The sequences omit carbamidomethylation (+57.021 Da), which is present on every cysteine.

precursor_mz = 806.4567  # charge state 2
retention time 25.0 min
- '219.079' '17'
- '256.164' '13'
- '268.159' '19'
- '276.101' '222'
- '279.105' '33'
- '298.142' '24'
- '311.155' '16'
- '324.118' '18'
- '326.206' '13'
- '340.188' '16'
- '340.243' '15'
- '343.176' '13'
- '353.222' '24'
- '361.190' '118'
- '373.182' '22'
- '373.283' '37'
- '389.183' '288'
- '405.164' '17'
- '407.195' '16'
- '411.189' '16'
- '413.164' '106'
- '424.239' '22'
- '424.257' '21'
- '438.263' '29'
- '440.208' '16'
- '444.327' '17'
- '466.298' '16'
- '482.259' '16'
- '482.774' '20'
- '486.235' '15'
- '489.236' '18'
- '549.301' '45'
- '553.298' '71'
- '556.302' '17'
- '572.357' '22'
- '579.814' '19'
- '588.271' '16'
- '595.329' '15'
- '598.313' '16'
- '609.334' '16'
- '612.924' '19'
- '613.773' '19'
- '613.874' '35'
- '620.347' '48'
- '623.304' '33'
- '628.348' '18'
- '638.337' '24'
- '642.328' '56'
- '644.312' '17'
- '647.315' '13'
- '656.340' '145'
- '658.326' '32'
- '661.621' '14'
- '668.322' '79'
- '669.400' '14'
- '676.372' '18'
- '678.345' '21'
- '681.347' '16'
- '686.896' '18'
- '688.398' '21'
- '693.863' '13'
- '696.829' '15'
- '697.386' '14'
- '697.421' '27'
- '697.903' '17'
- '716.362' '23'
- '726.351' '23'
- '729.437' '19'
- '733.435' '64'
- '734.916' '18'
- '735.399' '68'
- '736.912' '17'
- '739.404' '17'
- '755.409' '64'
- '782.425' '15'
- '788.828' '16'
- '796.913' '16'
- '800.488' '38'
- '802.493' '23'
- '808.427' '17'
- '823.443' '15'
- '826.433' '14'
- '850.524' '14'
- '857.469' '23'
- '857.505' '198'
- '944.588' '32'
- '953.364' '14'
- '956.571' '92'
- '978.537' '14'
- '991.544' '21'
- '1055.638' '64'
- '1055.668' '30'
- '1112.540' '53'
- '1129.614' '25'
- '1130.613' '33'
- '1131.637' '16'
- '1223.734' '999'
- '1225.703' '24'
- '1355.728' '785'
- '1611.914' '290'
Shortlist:
1. SMGIPAVVGLDQALLK [almost certain, 99%]
Calculated mass: 1610.9066 Da | Precursor error: -4.8 ppm | Protein's organism: Akkermansia muciniphila | Measured neutral mass: 1610.899 Da
Fragment matches:
219.08 → b(2)
276.10 → b(3)
361.19 → a(4)
373.28 → y(3)
389.18 → b(4)
486.24 → b(5)
628.35 → a(7)
638.34 → b(7)-H2O
656.34 → b(7)
697.42 → y(14)++
755.41 → b(8)
800.49 → y(7)
857.51 → y(8)
956.57 → y(9)
1055.64 → y(10)
1223.73 → y(12)
1611.91 → precursor
Probably mixed in: AALPEADPLIANFIR, charge 2, m/z 805.95; its peaks: b(3) 256.16, b(5) 482.26, b(6) 553.30, y(5) 620.35, b(7) 668.32, y(6) 733.44, b(10) 991.54, y(12) 1355.73

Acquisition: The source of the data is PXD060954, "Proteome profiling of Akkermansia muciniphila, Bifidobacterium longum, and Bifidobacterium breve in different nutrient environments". Organism(s): Akkermansia muciniphila ATCC BAA-835. Experimental condition: strain: ATCC BAA-835; treatment: monoculture; medium: BHI base medium; material: cell pellet; time: 24 h. The peptides come from proteins digested with trypsin. Measured on timsTOF Pro.